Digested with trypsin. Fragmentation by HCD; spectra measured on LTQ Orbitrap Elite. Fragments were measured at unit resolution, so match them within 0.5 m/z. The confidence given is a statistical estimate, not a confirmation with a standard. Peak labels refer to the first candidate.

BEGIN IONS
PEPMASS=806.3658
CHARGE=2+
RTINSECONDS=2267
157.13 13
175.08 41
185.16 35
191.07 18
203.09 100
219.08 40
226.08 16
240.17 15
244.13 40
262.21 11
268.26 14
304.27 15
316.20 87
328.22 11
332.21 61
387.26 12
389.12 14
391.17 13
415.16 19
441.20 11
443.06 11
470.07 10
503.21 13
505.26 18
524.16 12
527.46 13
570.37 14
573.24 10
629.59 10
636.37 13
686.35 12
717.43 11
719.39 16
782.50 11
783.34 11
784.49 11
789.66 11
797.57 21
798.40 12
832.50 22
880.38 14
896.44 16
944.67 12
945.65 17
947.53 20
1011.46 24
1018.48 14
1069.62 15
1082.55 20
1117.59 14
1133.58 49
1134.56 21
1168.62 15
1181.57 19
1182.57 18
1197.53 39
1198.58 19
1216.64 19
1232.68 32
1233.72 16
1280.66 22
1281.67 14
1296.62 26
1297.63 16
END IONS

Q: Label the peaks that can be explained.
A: a2+ at 175.08 | b2-H2O+ at 185.16 | b2+ at 203.09 | y2+ at 244.13 | b3+ at 316.20 | a4+ at 387.26 | y3+ at 391.17 | b4+ at 415.16 | y4+ at 505.26 | a6+ at 573.24 | y5+ at 636.37 | y6+ at 783.34 | parent-H2O++ at 797.57 | y7+ at 896.44 | y8+ at 1011.46 | y9+ at 1082.55 | y10+ at 1197.53 | y10+ isotope at 1198.58 | y11+ at 1296.62 | y11+ isotope at 1297.63

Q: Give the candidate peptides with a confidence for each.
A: MAIVDADLM(+15.99)MNM(+15.99)PK
ID confidence: high, 95%
Also possible: MAIVDADLMM(+15.99)NM(+15.99)PK, very low, 5%

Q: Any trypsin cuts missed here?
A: None present.

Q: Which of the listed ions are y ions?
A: y2, y3, y4, y5, y6, y7, y8, y9, y10 and y11.